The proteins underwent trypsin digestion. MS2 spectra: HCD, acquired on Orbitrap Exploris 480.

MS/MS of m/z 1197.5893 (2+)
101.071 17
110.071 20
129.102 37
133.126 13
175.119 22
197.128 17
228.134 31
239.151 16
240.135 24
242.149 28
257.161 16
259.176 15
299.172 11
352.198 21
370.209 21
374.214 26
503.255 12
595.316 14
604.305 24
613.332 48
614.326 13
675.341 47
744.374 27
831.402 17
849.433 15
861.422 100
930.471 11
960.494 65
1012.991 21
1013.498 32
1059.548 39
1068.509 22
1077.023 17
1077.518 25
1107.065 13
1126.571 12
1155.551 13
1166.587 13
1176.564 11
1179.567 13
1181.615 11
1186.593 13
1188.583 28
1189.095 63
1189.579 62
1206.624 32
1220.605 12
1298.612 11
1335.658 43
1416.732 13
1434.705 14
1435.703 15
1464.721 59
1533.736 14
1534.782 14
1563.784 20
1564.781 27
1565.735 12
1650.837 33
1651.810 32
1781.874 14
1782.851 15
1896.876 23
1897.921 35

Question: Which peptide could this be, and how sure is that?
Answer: AAVQKDMSVEEFVVWATEGAAR
ID confidence: 99%

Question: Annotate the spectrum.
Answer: immonium Q = 101.071, y1 = 175.119, VQ internal = 228.134, b3 = 242.149, QK internal = 257.161, AVQ internal = 299.172, b4-H2O = 352.198, b4 = 370.209, y4 = 374.214, y5 = 503.255, b6-H2O = 595.316, y6 = 604.305, b6 = 613.332, y7 = 675.341, b7 = 744.374, b8 = 831.402, y8 = 861.422, b9 = 930.471, y9 = 960.494, y18++ = 1012.991, y18++ iso1 = 1013.498, y10 = 1059.548, y19-NH3++ = 1068.509, y19++ = 1077.023, y19++ iso1 = 1077.518, y20++ = 1126.571, precursor-H2O++ = 1188.583, precursor-NH3++ = 1189.095, y11 = 1206.624, y12 = 1335.658, b13 = 1434.705, b13 iso1 = 1435.703, y13 = 1464.721, y14 = 1563.784, y14 iso1 = 1564.781, y15 = 1650.837, y16 = 1781.874, y17 = 1896.876

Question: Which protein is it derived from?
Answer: Uncharacterized protein (Amuc_1663, B2UM37), residues 88 to 109.

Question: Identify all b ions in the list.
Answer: b3, b4, b6, b7, b8, b9 and b13.

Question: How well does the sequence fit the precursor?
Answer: The error is -1.9 ppm, given a calculated m/z of 1197.5915.

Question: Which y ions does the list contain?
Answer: y1, y4, y5, y6, y7, y8, y9, y10, y11, y12, y13, y14, y15, y16, y17, y18, y19 and y20.